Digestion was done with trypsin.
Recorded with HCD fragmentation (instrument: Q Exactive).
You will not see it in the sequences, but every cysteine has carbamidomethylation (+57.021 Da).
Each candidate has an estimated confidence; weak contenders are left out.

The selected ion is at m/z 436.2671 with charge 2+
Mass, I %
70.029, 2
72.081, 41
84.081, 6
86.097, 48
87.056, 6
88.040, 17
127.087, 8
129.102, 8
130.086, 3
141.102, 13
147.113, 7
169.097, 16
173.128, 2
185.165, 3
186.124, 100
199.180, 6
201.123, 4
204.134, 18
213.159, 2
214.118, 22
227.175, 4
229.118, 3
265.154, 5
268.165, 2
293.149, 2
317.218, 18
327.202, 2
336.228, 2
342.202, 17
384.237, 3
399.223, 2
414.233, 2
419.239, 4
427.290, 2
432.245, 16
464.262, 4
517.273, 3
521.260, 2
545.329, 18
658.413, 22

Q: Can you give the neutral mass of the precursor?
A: Subtract 1.00728 from the m/z and multiply the result by 2: 870.520 Da.

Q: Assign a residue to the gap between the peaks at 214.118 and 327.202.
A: The residue matching the gap of 113.084 is leucine or isoleucine (L/I), residue mass 113.084.

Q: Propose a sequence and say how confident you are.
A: NVIIDLGK, 99%

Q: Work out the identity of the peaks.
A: 147.113: y(1); 204.134: y(2); 317.218: y(3); 432.245: y(4); 545.329: y(5); 658.413: y(6); 214.118: b(2); 327.202: b(3); 129.102: y(1)-18; 130.086: y(1)-17; 414.233: y(4)-18; 87.056: a(1); 186.124: a(2); 185.165: int(VI-28); 199.180: int(II-28); 201.123: int(ID-28); 213.159: int(VI); 227.175: int(II); 229.118: int(ID); 342.202: int(IID); 399.223: int(IDLG); 72.081: V immonium; 84.081: K-17 immonium; 86.097: L/I immonium; 88.040: D immonium

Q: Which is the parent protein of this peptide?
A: Transcription termination/antitermination protein NusA (nusA, A3DE47, Acetivibrio thermocellus), residues 149 to 156 (other genes whose proteins hold it: 1).

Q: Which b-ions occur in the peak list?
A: b2 and b3.

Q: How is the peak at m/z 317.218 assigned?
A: At m/z 317.218 the ion is y(3), which denotes the last 3 residues (LGK), charge 1+.